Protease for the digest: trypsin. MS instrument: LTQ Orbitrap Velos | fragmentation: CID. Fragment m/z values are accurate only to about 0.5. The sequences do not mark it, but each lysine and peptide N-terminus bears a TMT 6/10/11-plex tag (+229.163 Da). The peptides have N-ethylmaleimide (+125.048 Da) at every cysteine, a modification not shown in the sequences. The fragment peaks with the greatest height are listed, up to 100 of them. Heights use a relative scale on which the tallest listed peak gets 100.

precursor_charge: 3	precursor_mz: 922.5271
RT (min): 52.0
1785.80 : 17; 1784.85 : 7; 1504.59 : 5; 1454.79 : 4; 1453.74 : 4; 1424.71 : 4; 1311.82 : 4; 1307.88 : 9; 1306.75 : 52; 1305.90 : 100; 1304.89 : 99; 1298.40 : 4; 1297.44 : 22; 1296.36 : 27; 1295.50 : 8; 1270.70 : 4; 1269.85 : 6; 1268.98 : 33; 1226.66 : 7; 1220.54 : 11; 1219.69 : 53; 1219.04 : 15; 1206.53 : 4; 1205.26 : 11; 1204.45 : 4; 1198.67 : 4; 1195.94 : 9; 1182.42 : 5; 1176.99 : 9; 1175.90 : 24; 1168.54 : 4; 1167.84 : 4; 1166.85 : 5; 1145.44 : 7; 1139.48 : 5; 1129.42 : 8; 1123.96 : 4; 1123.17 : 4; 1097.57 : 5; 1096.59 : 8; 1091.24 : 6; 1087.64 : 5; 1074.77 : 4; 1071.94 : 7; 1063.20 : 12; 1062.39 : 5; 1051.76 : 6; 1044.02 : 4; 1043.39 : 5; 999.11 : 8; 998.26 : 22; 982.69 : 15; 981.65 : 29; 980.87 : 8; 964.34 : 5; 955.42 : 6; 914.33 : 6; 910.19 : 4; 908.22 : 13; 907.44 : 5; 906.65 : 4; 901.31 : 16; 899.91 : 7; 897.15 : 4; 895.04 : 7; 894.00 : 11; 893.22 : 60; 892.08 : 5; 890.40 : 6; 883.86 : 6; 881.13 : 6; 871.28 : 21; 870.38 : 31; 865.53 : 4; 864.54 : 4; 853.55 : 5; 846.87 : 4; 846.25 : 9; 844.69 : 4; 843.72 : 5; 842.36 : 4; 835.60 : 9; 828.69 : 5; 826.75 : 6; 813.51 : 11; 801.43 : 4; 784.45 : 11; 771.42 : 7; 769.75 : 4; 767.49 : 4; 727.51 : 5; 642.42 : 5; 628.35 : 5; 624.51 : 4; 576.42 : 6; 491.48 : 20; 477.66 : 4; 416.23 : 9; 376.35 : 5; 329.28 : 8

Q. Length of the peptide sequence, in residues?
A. 15 residues.

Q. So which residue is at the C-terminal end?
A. The residue is lysine (K).

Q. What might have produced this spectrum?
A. VSPEEAIKCEDKFTK
Confidence: 99%

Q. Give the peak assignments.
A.
376.35	y1
981.65	y4
491.48	y4^2
1096.59	y5
1453.74	y7
727.51	y7^2
998.26	y10^2
1175.90	y13^2
784.45	y13^3
1219.04	y14^2
813.51	y14^3
329.28	b1
416.23	b2
642.42	b4
771.42	b5
842.36	b6
955.42	b7
835.60	b10^2
1784.85	b11
893.22	b11^2
1195.94	b14^2
982.69	y4 iso1
1097.57	y5 iso1
1454.79	y7 iso1